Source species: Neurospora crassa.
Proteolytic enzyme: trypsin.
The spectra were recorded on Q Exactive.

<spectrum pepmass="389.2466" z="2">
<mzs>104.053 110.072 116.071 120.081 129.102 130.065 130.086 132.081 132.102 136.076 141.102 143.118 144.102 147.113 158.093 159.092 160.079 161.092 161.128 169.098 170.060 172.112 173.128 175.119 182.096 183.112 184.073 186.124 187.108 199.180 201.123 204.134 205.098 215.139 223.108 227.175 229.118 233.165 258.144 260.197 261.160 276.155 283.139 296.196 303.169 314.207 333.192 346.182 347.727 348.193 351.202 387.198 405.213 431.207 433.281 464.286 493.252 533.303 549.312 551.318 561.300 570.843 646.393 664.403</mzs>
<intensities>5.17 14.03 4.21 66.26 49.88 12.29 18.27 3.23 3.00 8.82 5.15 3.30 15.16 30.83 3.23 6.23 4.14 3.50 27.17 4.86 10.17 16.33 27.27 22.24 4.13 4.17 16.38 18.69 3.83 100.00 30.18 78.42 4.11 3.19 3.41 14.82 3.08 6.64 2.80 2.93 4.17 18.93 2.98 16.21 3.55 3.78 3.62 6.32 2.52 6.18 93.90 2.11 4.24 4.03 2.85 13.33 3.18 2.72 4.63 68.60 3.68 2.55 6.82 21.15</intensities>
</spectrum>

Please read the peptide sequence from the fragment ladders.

The neutral mass of the precursor (m/z 389.2466, 2+) is 776.479 Da.

Reading the y ions from the C-terminus, with water plus a proton (19.018) as the start:
y1 147.113: +128.095 = K
y2 204.134: +57.021 = G
y3 351.202: +147.068 = F
y4 464.286: +113.084 = L/I
y5 551.318: +87.032 = S
y6 664.403: +113.085 = L/I
Last y -> MH+ (whole peptide): 113.08 = L/I

b ladder, read from the N-terminal end, beginning with a proton (1.007):
b2 227.175: +226.168 = tentatively L/I + L/I
b3 314.207: +87.032 = S

With a calculated mass of 776.480 Da, LLSLFGK is the matched peptide. The ladders do not distinguish L from I.

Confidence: very strong, 99%
Marked peaks: 199.180 a2 | 351.202 y3 | 204.134 y2 | 551.318 y5 | 120.081 imm(F) | 129.102 y1-H2O | 147.113 y1 | 201.123 LS internal | 173.128 LS-CO internal | 664.403 y6 | 186.124 y2-H2O | 130.086 y1-NH3 | 296.196 b3-H2O | 227.175 b2 | 464.286 y4 | 646.393 y6-H2O | 233.165 LF-CO internal | 348.193 SLF internal | 405.213 SLFG internal | 183.112 LS-H2O internal | 261.160 LF internal | 205.098 FG internal | 187.108 y2-NH3 | 314.207 b3 | 333.192 y3-H2O | 533.303 y5-H2O